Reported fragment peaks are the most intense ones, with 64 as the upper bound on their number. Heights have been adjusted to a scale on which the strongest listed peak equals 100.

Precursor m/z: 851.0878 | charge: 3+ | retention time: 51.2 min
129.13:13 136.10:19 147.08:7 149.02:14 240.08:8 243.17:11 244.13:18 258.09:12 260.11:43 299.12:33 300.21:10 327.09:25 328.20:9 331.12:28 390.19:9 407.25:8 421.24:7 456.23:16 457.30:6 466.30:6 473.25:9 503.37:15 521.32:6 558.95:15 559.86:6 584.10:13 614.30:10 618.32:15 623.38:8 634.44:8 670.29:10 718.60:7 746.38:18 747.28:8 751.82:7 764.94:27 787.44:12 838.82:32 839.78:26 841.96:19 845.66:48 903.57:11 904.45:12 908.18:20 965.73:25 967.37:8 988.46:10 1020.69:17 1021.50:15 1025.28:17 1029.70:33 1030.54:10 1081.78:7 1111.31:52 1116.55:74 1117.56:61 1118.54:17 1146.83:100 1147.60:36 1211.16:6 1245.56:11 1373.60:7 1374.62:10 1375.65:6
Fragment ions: 390.19 y3 +QSR, 503.37 y4 +I, 618.32 y5 +D, 746.38 y6 +Q, 988.46 y8 +EL, 1116.55 y9 +Q, 558.95 y9^2, 1245.56 y10 +E, 623.38 y10^2, 1374.62 y11 +E, 751.82 y12^2 +K, 787.44 y13^2 +A, 908.18 y15^2 +IK, 965.73 y16^2 +D, 1029.70 y17^2 +Q, 1111.31 y18^2 +Y, 1146.83 y19^2 +A, 764.94 y19^3, 260.11 b2 +MQ, 331.12 b3 +A, 718.60 b12^2, 903.57 b15^2 +QEL, 967.37 b16^2 +Q, 1025.28 b17^2 +D, 1081.78 b18^2 +I, 244.13 y2-H2O, 614.30 y10-H2O^2, 1020.69 y17-H2O^2, 466.30 a4, 136.10 immonium Y, 747.28 y6 M+1, 1117.56 y9 M+1, 1375.65 y11 M+1
Peptide: MQAYQDIKAKEEQELQDIQSR (99%)
PTMs: none
Elemental formula: C107H175N31O39S
Matched intensity: 61%
Cleavages seen: 15 of 20

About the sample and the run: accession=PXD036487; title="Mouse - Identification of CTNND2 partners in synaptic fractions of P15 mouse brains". The sample was taken from Mus musculus. Recorded for this sample: strain: Swiss; material: brain synaptic membrane fraction; time: postnatal day 15. The proteins underwent trypsin digestion. MS instrument: Orbitrap Fusion | fragmentation: HCD. Expect fragment mass errors of up to 0.5 m/z.